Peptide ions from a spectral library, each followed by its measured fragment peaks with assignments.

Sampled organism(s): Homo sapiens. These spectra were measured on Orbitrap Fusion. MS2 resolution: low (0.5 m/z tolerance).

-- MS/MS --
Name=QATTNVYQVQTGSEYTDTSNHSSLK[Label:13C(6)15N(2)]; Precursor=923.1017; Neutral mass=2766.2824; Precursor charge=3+
172.11;295 a(2),181.05;149,183.07;164 b(2)-NH3,185.10;167,
186.09;150,200.10;433 b(2),212.14;145,216.10;180,
228.15;293,230.04;186,244.12;328,283.16;187 b(3)-H2O,
284.08;218 b(3)-NH3,292.14;541,301.14;145 b(3),315.13;162,
317.11;170,339.13;205,349.13;184,356.15;172,
357.14;199,367.16;280,385.16;152 b(4)-NH3,391.16;324,
442.25;308 y(4),454.07;145,481.15;272,498.32;241,
499.23;307,505.22;168,549.33;154 y(10)++,579.30;411 y(5),
580.25;201 y(5) iso1,597.33;411,598.28;668 b(6)-NH3,599.22;298 b(6)-NH3 iso1,
615.31;179 b(6),630.52;142,673.30;231,687.14;158,
691.34;169,693.27;240 y(6),696.25;303,714.04;197,
745.38;143 b(14)-H2O++ or y(20)-H2O+++,746.18;200,760.34;264 b(7)-H2O,761.34;184,
764.28;149,774.23;490,780.42;244 y(7),781.42;150 y(7) iso1,
792.24;530,817.98;247 y(15)++,864.40;371 y(8)-NH3,872.69;212,
873.50;362,874.42;150,877.36;221 b(16)-H2O++,881.49;579 y(8),
882.43;305 y(8) iso1,887.34;408,888.39;377,889.48;212,
895.30;216,905.34;999,906.35;275,914.53;375,
931.63;201 y(17)++,978.45;172 y(9)-H2O,986.69;214,987.45;438 b(9)-H2O,
988.44;176,995.51;184 y(18)++,996.45;547 y(9),997.46;196 y(9) iso1,
1077.13;349 y(19)++,1097.46;718 y(10),1098.48;449 y(10) iso1,1099.53;142,
1100.48;184,1108.53;153,1169.59;208,1170.57;165,
1171.52;144,1260.52;586 y(11),1261.54;320 y(11) iso1,1262.50;199,
1371.57;193 y(12)-H2O,1389.50;215 y(12),1390.62;177 y(12) iso1,1476.60;202 y(13),
1477.60;146 y(13) iso1,1533.57;416 y(14),1534.54;353 y(14) iso1,1634.59;365 y(15),
1635.65;359 y(15) iso1,1636.62;214,1745.70;158 y(16)-NH3,1746.70;153 y(16)-NH3 iso1
Confidence in the match: 99%

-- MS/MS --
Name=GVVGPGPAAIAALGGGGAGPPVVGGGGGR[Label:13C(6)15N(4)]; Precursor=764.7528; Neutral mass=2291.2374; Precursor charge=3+
157.10;118 b(2),169.04;117,171.11;65,172.12;77,
185.16;111 y(1),197.06;65,211.17;73,221.09;60,
229.10;80,249.06;58,256.11;85 b(3),272.12;69,
285.20;62,294.16;64,300.12;92,311.17;66,
313.17;101 b(4),314.11;131,323.16;118,339.14;68 y(4)-NH3,
357.19;62,367.48;58,371.18;103,380.14;71,
383.22;137 y(9)++,394.18;109,410.30;68 b(5),413.18;91 y(5),
422.33;59,431.86;971 y(10)++,432.92;66,438.99;72,
442.22;81,445.87;88,450.23;64,451.21;116,
452.28;122 y(6)-H2O,460.08;60,467.31;73 b(6),469.21;67,
470.21;569 y(6),471.13;114 y(6) iso1,479.24;63,481.47;85,
495.38;72,507.29;134,508.31;62,536.28;65 a(7),
537.25;67,538.20;60,550.46;87,564.31;88 b(7),
566.31;80 b(14)++,569.31;390 y(7),570.27;117 y(7) iso1,578.37;79,
635.37;134 b(8),649.36;71,663.29;65,668.41;139 y(8),
706.35;166 b(9),707.29;96 b(9) iso1,762.46;75,767.40;60,
783.38;119,791.36;58,805.47;125,819.49;196 b(10),
820.49;117 b(10) iso1,844.38;85 y(10)-H2O,861.35;70,862.44;999 y(10),
863.42;442 y(10) iso1,864.45;99,890.50;116 b(11),891.52;87,
896.41;75,918.49;108,919.47;924 y(11),920.46;419 y(11) iso1,
921.43;75,961.50;273 b(12),962.46;170 b(12) iso1,963.45;72,
990.46;241 y(12),991.46;129 y(12) iso1,1047.47;188 y(13),1048.46;107 y(13) iso1,
1059.53;187,1060.46;87,1074.52;71 b(13),1075.55;73,
1104.58;92 y(14),1105.51;69 y(14) iso1,1161.53;139 y(15),1162.53;89 y(15) iso1,
1218.54;342 y(16),1219.49;202 y(16) iso1,1220.54;68,1331.62;87 y(17)
Confidence in the match: 99%